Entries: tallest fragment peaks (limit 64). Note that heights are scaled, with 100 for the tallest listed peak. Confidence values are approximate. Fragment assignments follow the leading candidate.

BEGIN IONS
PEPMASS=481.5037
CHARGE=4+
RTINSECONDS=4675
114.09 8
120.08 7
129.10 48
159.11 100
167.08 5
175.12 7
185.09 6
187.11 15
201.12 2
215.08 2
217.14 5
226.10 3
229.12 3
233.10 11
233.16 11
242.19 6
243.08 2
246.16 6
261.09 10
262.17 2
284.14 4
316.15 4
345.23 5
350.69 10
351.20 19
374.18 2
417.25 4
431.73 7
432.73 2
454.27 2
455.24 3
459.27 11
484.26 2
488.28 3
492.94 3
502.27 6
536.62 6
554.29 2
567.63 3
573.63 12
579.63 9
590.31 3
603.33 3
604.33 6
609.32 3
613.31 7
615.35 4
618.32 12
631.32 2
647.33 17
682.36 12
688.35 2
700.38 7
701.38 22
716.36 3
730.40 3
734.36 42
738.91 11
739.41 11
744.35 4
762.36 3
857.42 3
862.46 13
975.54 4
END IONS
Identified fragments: {"175.12": "y1", "246.16": "y2", "345.23": "y3", "459.27": "y4", "590.31": "y5", "647.33": "y6", "734.36": "y7", "862.46": "y8", "431.73": "y8 2+", "975.54": "y9", "488.28": "y9 2+", "618.32": "y11 2+", "682.36": "y12 2+", "455.24": "y12 3+", "738.91": "y13 2+", "492.94": "y13 3+", "536.62": "y14 3+", "579.63": "y15 3+", "187.11": "b2", "316.15": "b3", "716.36": "y7-H2O", "609.32": "y11-H2O 2+", "730.40": "y13-NH3 2+", "159.11": "a2", "201.12": "int(VE-CO)", "229.12": "int(VE)", "233.10": "int(EM-CO)", "242.19": "int(LK)", "243.08": "int(EM-H2O)", "261.09": "int(EM)", "374.18": "int(EML)", "502.27": "int(EMLK)", "739.41": "y13 2+ M+1"}
Putative peptide: SVEMLKEMIKSGMNVAR
Probability: 99%
Modified residues: none
Molecular formula: C80H143N23O25S3
Calculated mass: 1921.9788 Da
Mass error: +3.6 ppm
Explained intensity: 62%
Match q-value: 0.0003
Protein's organism: Pogona vitticeps
Neutral mass: 1921.986 Da
Order taken from the database: S1-V2, E7-M8

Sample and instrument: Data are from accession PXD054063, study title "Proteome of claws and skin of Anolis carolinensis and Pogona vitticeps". Species in the dataset: Anolis carolinensis and Pogona vitticeps. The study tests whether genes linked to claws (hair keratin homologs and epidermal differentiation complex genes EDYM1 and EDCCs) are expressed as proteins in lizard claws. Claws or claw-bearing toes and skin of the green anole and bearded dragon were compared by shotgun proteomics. Recorded for this sample: material: back skin. Protein cleavage by trypsin. Instrument = Orbitrap Exploris 480; fragmentation = HCD.